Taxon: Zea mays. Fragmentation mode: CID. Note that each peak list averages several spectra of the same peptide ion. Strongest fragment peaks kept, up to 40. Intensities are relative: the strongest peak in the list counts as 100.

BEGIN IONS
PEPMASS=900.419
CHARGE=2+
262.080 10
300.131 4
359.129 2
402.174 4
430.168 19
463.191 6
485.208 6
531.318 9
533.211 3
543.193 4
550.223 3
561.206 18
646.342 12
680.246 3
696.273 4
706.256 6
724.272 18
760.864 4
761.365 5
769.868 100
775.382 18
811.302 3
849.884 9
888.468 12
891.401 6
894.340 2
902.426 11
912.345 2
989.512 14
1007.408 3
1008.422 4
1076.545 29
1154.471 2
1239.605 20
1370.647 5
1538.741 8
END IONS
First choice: TC[Carbamidomethyl]PAMYSTLEDGTVVR
Assignment confidence: 99%
Modifications: carbamidomethylation on C2
Calculated mass: 1798.8230 Da
Bond coverage: 11 of 15
Residues whose order the peaks leave open: G12-R16
Fragment matches:
* 262.080 = b_2
* 300.131 = internal PAM
* 359.129 = b_3
* 402.174 = a_4
* 430.168 = b_4
* 463.191 = internal PAMY
* 531.318 = y_5
* 533.211 = a_5
* 543.193 = b_5-H2O
* 550.223 = internal PAMYS
* 561.206 = b_5
* 646.342 = y_6
* 696.273 = a_6
* 706.256 = b_6-H2O
* 724.272 = b_6
* 760.864 = y_14-H2O 2+
* 761.365 = y_14-NH3 2+
* 769.868 = y_14 2+
* 775.382 = y_7
* 811.302 = b_7
* 849.884 = y_15 2+
* 888.468 = y_8
* 891.401 = p-H2O 2+
* 894.340 = b_8-H2O
* 912.345 = b_8
* 989.512 = y_9
* 1007.408 = b_9-H2O
* 1076.545 = y_10
* 1154.471 = b_10
* 1239.605 = y_11
* 1370.647 = y_12
* 1538.741 = y_14